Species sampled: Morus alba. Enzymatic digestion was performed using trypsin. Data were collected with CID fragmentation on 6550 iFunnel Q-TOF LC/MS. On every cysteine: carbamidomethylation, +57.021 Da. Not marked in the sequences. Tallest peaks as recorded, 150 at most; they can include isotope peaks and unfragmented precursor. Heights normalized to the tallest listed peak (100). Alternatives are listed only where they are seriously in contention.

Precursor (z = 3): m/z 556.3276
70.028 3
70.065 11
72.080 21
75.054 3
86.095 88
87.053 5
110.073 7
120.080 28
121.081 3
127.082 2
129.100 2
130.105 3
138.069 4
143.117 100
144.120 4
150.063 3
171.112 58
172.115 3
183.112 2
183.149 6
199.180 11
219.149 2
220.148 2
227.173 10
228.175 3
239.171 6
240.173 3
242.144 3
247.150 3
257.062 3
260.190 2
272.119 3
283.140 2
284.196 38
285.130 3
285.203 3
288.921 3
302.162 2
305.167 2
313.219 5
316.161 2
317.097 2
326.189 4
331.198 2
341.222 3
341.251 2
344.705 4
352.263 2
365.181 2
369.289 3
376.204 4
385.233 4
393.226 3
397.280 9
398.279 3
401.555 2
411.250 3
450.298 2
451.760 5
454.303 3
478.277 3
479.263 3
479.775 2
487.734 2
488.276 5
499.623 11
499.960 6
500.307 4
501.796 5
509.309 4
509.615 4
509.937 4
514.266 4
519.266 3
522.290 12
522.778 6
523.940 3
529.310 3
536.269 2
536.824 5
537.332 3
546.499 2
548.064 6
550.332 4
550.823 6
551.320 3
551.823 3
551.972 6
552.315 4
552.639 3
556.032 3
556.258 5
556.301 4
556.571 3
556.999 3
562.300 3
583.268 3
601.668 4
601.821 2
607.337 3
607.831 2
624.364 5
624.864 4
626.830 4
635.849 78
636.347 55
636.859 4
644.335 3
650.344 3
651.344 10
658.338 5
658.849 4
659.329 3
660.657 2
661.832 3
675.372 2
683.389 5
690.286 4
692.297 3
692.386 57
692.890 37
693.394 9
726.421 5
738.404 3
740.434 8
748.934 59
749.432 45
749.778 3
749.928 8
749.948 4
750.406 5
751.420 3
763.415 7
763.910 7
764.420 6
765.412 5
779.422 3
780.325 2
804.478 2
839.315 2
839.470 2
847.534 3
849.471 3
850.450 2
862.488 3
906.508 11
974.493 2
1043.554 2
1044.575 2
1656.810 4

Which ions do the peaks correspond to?
651.344  y5
750.406  y6 +V
849.471  y7 +V
906.508  y8 +G
1043.554  y9 +H
522.290  y9 2+
607.337  y11 2+ +AV
635.849  y12 2+ +G
692.386  y13 2+ +L
748.934  y14 2+ +L
499.623  y14 3+
171.112  b2 +GI
284.196  b3 +L
397.280  b4 +L
454.303  b5 +G
626.830  y12-H2O 2+
683.389  y13-H2O 2+
740.434  y14-NH3 2+
143.117  a2
550.332  prec-H2O 3+
199.180  int IL-CO
227.173  int IL
393.226  int VHGV
72.080  imm V
86.095  imm L/I
110.073  imm H
120.080  imm F
144.120  a2 M+1
172.115  b2 M+1
228.175  int IL M+1
285.203  b3 M+1
398.279  b4 M+1
499.960  y14 3+ M+1
636.347  y12 2+ M+1
692.890  y13 2+ M+1
693.394  y13 2+ M+2
749.432  y14 2+ M+1
749.928  y14 2+ M+2

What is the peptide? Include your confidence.
GILLGAVHGVVESLFR, probability 99%